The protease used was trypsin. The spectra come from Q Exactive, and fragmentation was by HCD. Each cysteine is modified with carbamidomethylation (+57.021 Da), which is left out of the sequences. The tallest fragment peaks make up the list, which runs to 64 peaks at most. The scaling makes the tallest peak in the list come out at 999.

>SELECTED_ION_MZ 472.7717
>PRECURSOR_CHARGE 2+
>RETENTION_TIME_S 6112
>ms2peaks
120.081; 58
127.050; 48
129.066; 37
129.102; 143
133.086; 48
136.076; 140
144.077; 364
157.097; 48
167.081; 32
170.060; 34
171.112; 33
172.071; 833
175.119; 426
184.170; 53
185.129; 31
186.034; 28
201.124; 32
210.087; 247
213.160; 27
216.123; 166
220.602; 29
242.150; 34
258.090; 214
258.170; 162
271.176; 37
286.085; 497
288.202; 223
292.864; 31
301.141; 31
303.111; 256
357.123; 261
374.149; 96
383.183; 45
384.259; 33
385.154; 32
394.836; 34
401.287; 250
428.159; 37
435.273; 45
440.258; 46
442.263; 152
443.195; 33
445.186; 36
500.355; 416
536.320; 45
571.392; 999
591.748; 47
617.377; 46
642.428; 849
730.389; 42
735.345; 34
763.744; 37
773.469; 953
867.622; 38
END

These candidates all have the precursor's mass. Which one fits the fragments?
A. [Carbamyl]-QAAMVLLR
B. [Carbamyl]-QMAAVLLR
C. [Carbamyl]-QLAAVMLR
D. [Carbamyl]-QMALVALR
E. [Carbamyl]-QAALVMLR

It is B, [Carbamyl]-QMAAVLLR.

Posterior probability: 85%
Peak labels:
| m/z | ion |
|---|---|
| 571.392 | y5 |
| 773.469 | y7 |
| 642.428 | y6 |
| 172.071 | b1 |
| 286.085 | b2-NH3 |
| 175.119 | y1 |
| 500.355 | y4 |
| 144.077 | a1 |
| 357.123 | b3-NH3 |
| 303.111 | b2 |
| 401.287 | y3 |
| 288.202 | y2 |
| 374.149 | b3 |
| 428.159 | b4-NH3 |
| 271.176 | y2-NH3 |
| 445.186 | b4 |
| 242.150 | internal-AAV |
| 171.112 | internal-AV |
| 384.259 | y3-NH3 |
| 213.160 | internal-VL |